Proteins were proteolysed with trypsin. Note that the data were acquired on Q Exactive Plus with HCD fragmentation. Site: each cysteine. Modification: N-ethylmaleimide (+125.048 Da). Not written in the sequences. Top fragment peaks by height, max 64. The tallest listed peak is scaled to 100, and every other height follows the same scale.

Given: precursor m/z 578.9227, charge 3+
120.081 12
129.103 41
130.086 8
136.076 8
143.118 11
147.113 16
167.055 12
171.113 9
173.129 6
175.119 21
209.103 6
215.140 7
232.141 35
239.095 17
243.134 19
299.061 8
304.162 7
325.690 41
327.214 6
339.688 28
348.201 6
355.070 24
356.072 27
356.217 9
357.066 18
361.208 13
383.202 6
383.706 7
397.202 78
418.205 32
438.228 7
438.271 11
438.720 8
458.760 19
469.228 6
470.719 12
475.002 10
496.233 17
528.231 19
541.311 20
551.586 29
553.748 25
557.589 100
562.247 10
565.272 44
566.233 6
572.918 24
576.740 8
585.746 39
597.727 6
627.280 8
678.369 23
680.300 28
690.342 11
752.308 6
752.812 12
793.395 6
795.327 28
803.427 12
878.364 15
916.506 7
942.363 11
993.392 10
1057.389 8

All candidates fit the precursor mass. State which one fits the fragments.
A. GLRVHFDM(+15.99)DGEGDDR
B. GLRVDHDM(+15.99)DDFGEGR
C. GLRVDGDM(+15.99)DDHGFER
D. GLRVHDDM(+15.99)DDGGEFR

It is B, GLRVDHDM(+15.99)DDFGEGR.

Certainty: secure, 99%
Matched peaks:
- immonium F, 120.081
- a2, 143.118
- b2, 171.113
- y1, 175.119
- y2, 232.141
- b3, 327.214
- b6²⁺, 339.688
- b7²⁺, 397.202
- y4, 418.205
- b8²⁺, 470.719
- b9²⁺, 528.231
- b5, 541.311
- precursor-CH4SO³⁺, 557.589
- y5, 565.272
- precursor-H2O³⁺, 572.918
- b10-H2O²⁺, 576.740
- b10²⁺, 585.746
- y10²⁺, 597.727
- b6, 678.369
- y6, 680.300
- b13²⁺, 752.308
- b7, 793.395
- y7, 795.327
- y8-CH4SO, 878.364
- y8, 942.363
- y9-CH4SO, 993.392
- y9, 1057.389